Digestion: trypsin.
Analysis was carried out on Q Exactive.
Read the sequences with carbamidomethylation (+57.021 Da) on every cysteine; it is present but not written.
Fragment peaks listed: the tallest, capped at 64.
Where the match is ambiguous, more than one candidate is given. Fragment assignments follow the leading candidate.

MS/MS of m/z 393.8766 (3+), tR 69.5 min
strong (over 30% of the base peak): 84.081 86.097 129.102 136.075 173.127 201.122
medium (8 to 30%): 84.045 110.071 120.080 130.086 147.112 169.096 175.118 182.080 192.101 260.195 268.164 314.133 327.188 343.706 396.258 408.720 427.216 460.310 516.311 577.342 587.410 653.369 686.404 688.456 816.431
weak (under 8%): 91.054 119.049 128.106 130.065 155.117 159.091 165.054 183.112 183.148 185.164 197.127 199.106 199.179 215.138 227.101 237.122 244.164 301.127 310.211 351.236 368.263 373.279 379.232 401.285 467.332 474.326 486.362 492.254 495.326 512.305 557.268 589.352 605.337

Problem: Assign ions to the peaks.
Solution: 175.118 is y1 +R, 401.285 is y3 +LI, 516.311 is y4 +D, 653.369 is y5 +H, 327.188 is y5(2+), 816.431 is y6 +Y, 408.720 is y6(2+), 237.122 is a2, 86.097 is immonium L/I, 110.071 is immonium H, 136.075 is immonium Y

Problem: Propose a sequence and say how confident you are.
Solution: YTVYHDLIR
Assignment confidence: very high, 99%
Looks chimeric with: KVPAVPESLLK [z=3] - 147.112 is y1, 260.195 is y2, 373.279 is y3, 396.258 is b4, 460.310 is y4, 495.326 is b5, 589.352 is y5, 686.404 is y6